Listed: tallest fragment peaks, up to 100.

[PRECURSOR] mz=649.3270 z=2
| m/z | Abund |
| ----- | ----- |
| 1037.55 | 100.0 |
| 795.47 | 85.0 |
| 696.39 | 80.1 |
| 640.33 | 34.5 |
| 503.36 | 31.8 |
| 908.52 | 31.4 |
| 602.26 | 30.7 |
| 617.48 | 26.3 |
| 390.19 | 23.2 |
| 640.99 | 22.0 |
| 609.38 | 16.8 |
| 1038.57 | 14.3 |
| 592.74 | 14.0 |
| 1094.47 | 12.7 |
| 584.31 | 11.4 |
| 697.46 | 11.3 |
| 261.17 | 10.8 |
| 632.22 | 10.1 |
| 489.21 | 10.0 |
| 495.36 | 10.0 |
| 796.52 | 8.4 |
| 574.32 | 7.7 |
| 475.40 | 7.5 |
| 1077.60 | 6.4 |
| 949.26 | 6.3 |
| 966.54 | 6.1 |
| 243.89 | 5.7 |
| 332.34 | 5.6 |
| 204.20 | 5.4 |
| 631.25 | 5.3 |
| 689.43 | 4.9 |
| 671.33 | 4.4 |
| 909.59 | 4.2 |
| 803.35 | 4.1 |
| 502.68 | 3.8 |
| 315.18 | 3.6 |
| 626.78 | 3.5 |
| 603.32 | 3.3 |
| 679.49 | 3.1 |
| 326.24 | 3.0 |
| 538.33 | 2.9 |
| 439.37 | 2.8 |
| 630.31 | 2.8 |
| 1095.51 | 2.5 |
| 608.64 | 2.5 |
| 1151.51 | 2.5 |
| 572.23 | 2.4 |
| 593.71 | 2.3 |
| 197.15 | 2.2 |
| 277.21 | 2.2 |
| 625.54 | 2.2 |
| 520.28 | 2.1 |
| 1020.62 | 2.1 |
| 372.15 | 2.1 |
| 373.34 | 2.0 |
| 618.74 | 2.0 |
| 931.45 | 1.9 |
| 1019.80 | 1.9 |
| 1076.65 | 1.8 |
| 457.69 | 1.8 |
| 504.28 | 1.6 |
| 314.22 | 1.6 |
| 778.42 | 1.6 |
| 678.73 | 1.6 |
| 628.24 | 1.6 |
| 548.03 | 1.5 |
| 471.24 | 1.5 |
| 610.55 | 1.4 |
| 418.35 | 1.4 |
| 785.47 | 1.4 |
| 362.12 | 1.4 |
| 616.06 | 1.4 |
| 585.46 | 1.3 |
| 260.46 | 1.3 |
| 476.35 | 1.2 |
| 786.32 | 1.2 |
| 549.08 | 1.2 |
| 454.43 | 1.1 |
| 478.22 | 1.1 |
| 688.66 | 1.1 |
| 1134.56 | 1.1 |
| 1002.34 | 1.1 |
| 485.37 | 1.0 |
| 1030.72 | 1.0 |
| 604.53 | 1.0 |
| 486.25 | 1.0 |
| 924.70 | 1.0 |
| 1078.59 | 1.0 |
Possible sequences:
1. IM[+15.9949]EIVSNYQGK - secure
PTMs: oxidation on M2; Matched intensity: 79%; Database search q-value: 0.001; Neutral mass: 1296.639 Da
Peak identities: {"y2": 204.20, "b2": 261.17, "y3-NH3": 315.18, "y3": 332.34, "b3-H2O": 372.15, "b3": 390.19, "a4": 475.40, "y4": 495.36, "b4": 503.36, "b4 iso1": 504.28, "a5": 574.32, "b5-H2O": 584.31, "b5-H2O iso1": 585.46, "y10(2+)": 592.74, "b5": 602.26, "b5 iso1": 603.32, "y5": 609.38, "y5 iso1": 610.55, "precursor-H2O(2+)": 640.33, "b6-H2O": 671.33, "b6": 689.43, "y6": 696.39, "y6 iso1": 697.46, "y7": 795.47, "y7 iso1": 796.52, "b7": 803.35, "y8": 908.52, "y8 iso1": 909.59, "b8": 966.54, "y9-NH3": 1020.62, "y9": 1037.55, "y9 iso1": 1038.57, "b9-NH3": 1077.60, "b9-NH3 iso1": 1078.59, "b9": 1094.47, "b9 iso1": 1095.51, "b10": 1151.51}

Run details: Experimental condition: organism: Lentimonas sp; material: cells; extract: soluble proteins, in-gel tryptic digest. Proteolysis was carried out with trypsin. How were the spectra acquired? On LTQ Orbitrap, using CID. Low-resolution MS/MS; allow 0.5 m/z on fragment masses.